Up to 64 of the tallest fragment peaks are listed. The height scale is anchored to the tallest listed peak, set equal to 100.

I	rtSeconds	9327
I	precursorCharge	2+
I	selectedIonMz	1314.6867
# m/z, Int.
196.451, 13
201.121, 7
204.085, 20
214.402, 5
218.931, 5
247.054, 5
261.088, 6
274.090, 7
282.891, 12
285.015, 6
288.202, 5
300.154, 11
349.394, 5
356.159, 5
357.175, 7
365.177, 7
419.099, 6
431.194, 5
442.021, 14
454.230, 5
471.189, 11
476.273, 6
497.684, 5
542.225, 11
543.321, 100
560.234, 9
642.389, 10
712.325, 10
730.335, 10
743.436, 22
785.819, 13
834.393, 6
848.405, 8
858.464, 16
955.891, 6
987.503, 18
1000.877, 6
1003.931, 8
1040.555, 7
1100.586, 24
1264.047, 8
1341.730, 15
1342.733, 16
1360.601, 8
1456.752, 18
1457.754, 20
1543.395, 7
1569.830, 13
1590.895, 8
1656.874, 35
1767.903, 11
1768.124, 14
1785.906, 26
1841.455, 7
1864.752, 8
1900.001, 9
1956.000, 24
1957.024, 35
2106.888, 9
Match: EMLDALGLESIDQLIEDTVPASIR (strong, 90%)
Modifications: none
Precursor mass error: +8.5 ppm
Intensity explained: 62%
Cleavages seen: 16 of 23
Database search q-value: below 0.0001
What each peak is: 201.121 (int. SI), 261.088 (b2), 288.202 (y2), 300.154 (int. LDA), 356.159 (b3-H2O), 357.175 (int. IDQ), 431.194 (int. MLDA), 471.189 (b4-H2O), 542.225 (b5-H2O), 543.321 (y5), 560.234 (b5), 642.389 (y6), 712.325 (b7-H2O), 730.335 (b7), 743.436 (y7), 858.464 (y8), 987.503 (y9), 1100.586 (y10), 1341.730 (y12), 1342.733 (y12 isotope), 1456.752 (y13), 1457.754 (y13 isotope), 1569.830 (y14), 1656.874 (y15), 1767.903 (y16-H2O), 1785.906 (y16), 1956.000 (y18)

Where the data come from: Sampled organism(s): Sparus aurata. Protease: trypsin. Measurements were performed with Q Exactive as the instrument.